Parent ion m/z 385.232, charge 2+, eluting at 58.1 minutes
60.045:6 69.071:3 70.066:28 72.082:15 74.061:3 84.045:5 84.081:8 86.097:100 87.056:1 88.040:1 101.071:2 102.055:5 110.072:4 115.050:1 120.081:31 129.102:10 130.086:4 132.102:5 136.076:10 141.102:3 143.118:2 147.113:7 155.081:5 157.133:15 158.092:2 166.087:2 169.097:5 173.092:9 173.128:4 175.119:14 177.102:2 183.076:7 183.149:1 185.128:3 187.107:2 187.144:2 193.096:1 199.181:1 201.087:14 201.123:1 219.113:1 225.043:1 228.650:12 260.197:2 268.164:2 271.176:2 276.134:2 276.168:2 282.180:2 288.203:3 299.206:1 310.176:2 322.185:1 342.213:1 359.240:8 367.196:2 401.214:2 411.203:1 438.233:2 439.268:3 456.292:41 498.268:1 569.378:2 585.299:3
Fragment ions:
ion	m/z
P immonium	70.066
E-H2O immonium	84.045
L/I immonium	86.097
a1	102.055
int. PA-CO	141.102
int. AI-CO	157.133
y1-NH3	158.092
int. PA	169.097
a2	173.092
y1	175.119
b2-H2O	183.076
int. AI	185.128
b2	201.087
y4 2+	228.650
y2-NH3	271.176
int. AIP	282.180
y2	288.203
y3-NH3	342.213
y3	359.240
y4-NH3	439.268
y4	456.292
y5	569.378
Rank 1: EAIPALR, 98%
Formula: C34H60N10O10
Calculated mass: 768.4494 Da
Intensity explained: 64%
Source protein: Titin isoform X1 (ttn.1, A0AC58GHJ4)
Position in protein: 25373-25379
Species: Danio rerio
Neutral mass: 768.449 Da
Order not fixed by the main ion series: E1-A2

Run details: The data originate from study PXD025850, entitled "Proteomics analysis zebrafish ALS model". In terms of species, the sample is from Danio rerio. The enzyme used for digestion was trypsin. Instrument | Q Exactive.